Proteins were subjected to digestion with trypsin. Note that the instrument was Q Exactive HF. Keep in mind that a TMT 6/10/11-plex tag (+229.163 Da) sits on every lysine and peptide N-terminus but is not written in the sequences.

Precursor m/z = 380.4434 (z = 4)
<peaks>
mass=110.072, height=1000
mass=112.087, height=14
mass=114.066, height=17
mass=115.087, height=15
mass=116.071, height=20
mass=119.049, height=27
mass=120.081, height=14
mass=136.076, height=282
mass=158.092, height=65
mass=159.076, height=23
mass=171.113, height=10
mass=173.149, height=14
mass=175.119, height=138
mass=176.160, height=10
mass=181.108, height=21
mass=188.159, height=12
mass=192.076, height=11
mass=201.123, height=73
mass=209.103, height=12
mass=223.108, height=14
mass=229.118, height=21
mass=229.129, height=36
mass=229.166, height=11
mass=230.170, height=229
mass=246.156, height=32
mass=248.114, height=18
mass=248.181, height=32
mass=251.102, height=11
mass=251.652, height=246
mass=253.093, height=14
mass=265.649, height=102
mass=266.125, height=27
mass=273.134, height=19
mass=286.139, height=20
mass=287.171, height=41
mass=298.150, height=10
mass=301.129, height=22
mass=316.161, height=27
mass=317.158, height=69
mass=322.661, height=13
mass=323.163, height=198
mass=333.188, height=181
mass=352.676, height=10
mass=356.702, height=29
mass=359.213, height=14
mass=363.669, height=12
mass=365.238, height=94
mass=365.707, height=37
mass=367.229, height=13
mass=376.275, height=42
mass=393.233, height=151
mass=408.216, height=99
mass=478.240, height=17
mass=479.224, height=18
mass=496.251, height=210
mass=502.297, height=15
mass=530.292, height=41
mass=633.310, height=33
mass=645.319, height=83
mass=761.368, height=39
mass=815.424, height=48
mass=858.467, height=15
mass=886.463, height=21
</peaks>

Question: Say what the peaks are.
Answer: imm. H 110.072 | imm. R-NH3 112.087 | imm. Y 136.076 | y1-NH3+ 158.092 | internal SA 159.076 | internal LG 171.113 | y1+ 175.119 | internal AH-CO 181.108 | internal DL-CO 201.123 | internal AH 209.103 | internal YS-CO 223.108 | internal DL 229.118 | y2-NH3+ 229.129 | intact tag 230.170 | y2+ 246.156 | internal YS 251.102 | internal HD 253.093 | b2++ 265.649 | internal GAH 266.125 | internal HY-CO 273.134 | internal DLG 286.139 | internal HY 301.129 | y3-NH3+ 316.161 | y5++ 317.158 | b3++ 323.163 | y3+ 333.188 | y6++ 352.676 | a1+ 365.238 | b1+ 393.233 | b5++ 408.216 | y4-H2O+ 478.240 | y4-NH3+ 479.224 | y4+ 496.251 | a2+ 502.297 | b2+ 530.292 | y5+ 633.310 | b3+ 645.319 | y7+ 761.368 | b5+ 815.424 | a6+ 858.467 | b6+ 886.463

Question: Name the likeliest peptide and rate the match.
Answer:
1. YHDLGAHYSAR 99%

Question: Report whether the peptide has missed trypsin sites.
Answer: No.